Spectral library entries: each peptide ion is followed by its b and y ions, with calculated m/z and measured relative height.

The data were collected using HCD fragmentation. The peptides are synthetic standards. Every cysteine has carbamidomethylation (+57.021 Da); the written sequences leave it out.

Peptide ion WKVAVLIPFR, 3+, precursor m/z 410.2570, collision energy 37
Peak: 158.094, Intensity: 62 "b2++"
Peak: 175.119, Intensity: 445 "y1+"
Peak: 210.124, Intensity: 118 "y3++"
Peak: 315.182, Intensity: 51 "b2+"
Peak: 322.187, Intensity: 221 "y2+"
Peak: 408.261, Intensity: 5 "y7++"
Peak: 414.250, Intensity: 41 "b3+"
Peak: 419.240, Intensity: 1000 "y3+"
Peak: 485.287, Intensity: 42 "b4+"
Peak: 532.324, Intensity: 90 "y4+"
Peak: 584.355, Intensity: 83 "b5+"
Peak: 645.408, Intensity: 36 "y5+"
Peak: 697.440, Intensity: 64 "b6+"

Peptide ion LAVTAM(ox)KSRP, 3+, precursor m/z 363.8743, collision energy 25
Peak: 116.071, Intensity: 24 "y1+"
Peak: 185.128, Intensity: 243 "b2+"
Peak: 244.153, Intensity: 2 "y4++"
Peak: 284.197, Intensity: 6 "b3+"
Peak: 317.671, Intensity: 73 "y5++"
Peak: 353.189, Intensity: 192 "y6++"
Peak: 359.204, Intensity: 115 "y3+"
Peak: 385.245, Intensity: 4 "b4+"
Peak: 403.713, Intensity: 735 "y7++"
Peak: 453.247, Intensity: 919 "y8++"
Peak: 456.282, Intensity: 5 "b5+"
Peak: 487.299, Intensity: 119 "y4+"
Peak: 488.766, Intensity: 1000 "y9++"
Peak: 634.334, Intensity: 69 "y5+"
Peak: 705.371, Intensity: 113 "y6+"
Peak: 806.419, Intensity: 127 "y7+"

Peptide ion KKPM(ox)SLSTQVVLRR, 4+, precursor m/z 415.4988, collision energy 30
Peak: 129.102, Intensity: 262 "b2++"
Peak: 175.119, Intensity: 158 "y1+"
Peak: 291.187, Intensity: 20 "y7+++"
Peak: 320.198, Intensity: 14 "y8+++"
Peak: 385.753, Intensity: 64 "y6++"
Peak: 436.277, Intensity: 225 "y7++"
Peak: 468.266, Intensity: 60 "y12+++"
Peak: 479.793, Intensity: 1000 "y8++"
Peak: 509.273, Intensity: 42 "b9++"
Peak: 510.964, Intensity: 158 "y13+++"
Peak: 536.335, Intensity: 106 "y9++"
Peak: 558.808, Intensity: 20 "b10++"
Peak: 579.851, Intensity: 154 "y10++"
Peak: 701.895, Intensity: 21 "y12++"

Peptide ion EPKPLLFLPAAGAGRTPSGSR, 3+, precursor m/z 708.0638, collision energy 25
Peak: 175.119, Intensity: 24 "y1+"
Peak: 227.103, Intensity: 62 "b2+"
Peak: 319.172, Intensity: 15 "y3+"
Peak: 355.198, Intensity: 140 "b3+"
Peak: 452.250, Intensity: 9 "b4+"
Peak: 473.247, Intensity: 6 "y10++"
Peak: 503.257, Intensity: 19 "y5+"
Peak: 508.765, Intensity: 6 "y11++"
Peak: 544.284, Intensity: 7 "y12++"
Peak: 565.334, Intensity: 9 "b5+"
Peak: 592.810, Intensity: 189 "y13++"
Peak: 604.305, Intensity: 11 "y6+"
Peak: 649.352, Intensity: 176 "y14++"
Peak: 678.419, Intensity: 18 "b6+"
Peak: 722.886, Intensity: 454 "y15++"
Peak: 779.428, Intensity: 223 "y16++"
Peak: 835.970, Intensity: 73 "y17++"
Peak: 884.497, Intensity: 1000 "y18++"
Peak: 948.544, Intensity: 48 "y19++"

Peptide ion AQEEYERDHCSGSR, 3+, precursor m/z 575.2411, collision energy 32
Peak: 200.103, Intensity: 207 "b2+"
Peak: 283.621, Intensity: 33 "y5++"
Peak: 406.204, Intensity: 33 "y4+"
Peak: 487.715, Intensity: 40 "y8++"
Peak: 552.236, Intensity: 84 "y9++"
Peak: 566.235, Intensity: 91 "y5+"
Peak: 633.768, Intensity: 205 "y10++"
Peak: 698.289, Intensity: 345 "y11++"
Peak: 703.294, Intensity: 53 "y6+"
Peak: 762.810, Intensity: 1000 "y12++"
Peak: 818.321, Intensity: 156 "y7+"
Peak: 826.840, Intensity: 65 "y13++"

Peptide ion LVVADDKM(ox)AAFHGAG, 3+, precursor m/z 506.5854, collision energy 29
Peak: 147.076, Intensity: 6 "y2+"
Peak: 204.098, Intensity: 17 "y3+"
Peak: 213.160, Intensity: 501 "b2+"
Peak: 312.228, Intensity: 37 "b3+"
Peak: 341.157, Intensity: 155 "y4+"
Peak: 383.265, Intensity: 4 "b4+"
Peak: 389.171, Intensity: 5 "y8++"
Peak: 453.219, Intensity: 55 "y9++"
Peak: 488.225, Intensity: 89 "y5+"
Peak: 510.732, Intensity: 133 "y10++"
Peak: 559.262, Intensity: 55 "y6+"
Peak: 568.245, Intensity: 175 "y11++"
Peak: 603.764, Intensity: 385 "y12++"
Peak: 630.299, Intensity: 77 "y7+"
Peak: 653.298, Intensity: 1000 "y13++"
Peak: 702.832, Intensity: 112 "y14++"
Peak: 777.335, Intensity: 58 "y8+"
Peak: 905.430, Intensity: 16 "y9+"
Peak: 1020.457, Intensity: 14 "y10+"
Peak: 1135.484, Intensity: 23 "y11+"
Peak: 1206.521, Intensity: 13 "y12+"

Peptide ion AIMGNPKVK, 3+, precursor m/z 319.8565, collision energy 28
Peak: 147.113, Intensity: 192 "y1+"
Peak: 185.128, Intensity: 111 "b2+"
Peak: 236.168, Intensity: 43 "y4++"
Peak: 246.181, Intensity: 175 "y2+"
Peak: 293.190, Intensity: 49 "y5++"
Peak: 321.700, Intensity: 59 "y6++"
Peak: 374.276, Intensity: 72 "y3+"
Peak: 387.221, Intensity: 251 "y7++"
Peak: 471.329, Intensity: 688 "y4+"
Peak: 585.372, Intensity: 142 "y5+"
Peak: 642.393, Intensity: 1000 "y6+"
Peak: 773.434, Intensity: 134 "y7+"

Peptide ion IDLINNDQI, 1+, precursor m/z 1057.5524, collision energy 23
Peak: 260.160, Intensity: 113 "y2+"
Peak: 342.202, Intensity: 309 "b3+"
Peak: 455.286, Intensity: 245 "b4+"
Peak: 489.230, Intensity: 143 "y4+"
Peak: 569.329, Intensity: 206 "b5+"
Peak: 603.273, Intensity: 1000 "y5+"
Peak: 683.372, Intensity: 283 "b6+"
Peak: 716.357, Intensity: 337 "y6+"
Peak: 798.399, Intensity: 778 "b7+"
Peak: 829.441, Intensity: 154 "y7+"
Peak: 926.458, Intensity: 625 "b8+"

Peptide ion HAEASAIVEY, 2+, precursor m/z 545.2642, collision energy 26
Peak: 182.081, Intensity: 300 "y1+"
Peak: 209.103, Intensity: 19 "b2+"
Peak: 284.130, Intensity: 6 "b6++"
Peak: 311.124, Intensity: 125 "y2+"
Peak: 338.146, Intensity: 17 "b3+"
Peak: 340.672, Intensity: 153 "b7++"
Peak: 390.206, Intensity: 182 "b8++"
Peak: 409.183, Intensity: 23 "b4+"
Peak: 410.192, Intensity: 55 "y3+"
Peak: 454.727, Intensity: 25 "b9++"
Peak: 496.215, Intensity: 32 "b5+"
Peak: 523.276, Intensity: 4 "y4+"
Peak: 567.252, Intensity: 360 "b6+"
Peak: 680.336, Intensity: 1000 "b7+"
Peak: 681.345, Intensity: 240 "y6+"
Peak: 779.405, Intensity: 631 "b8+"
Peak: 908.447, Intensity: 312 "b9+"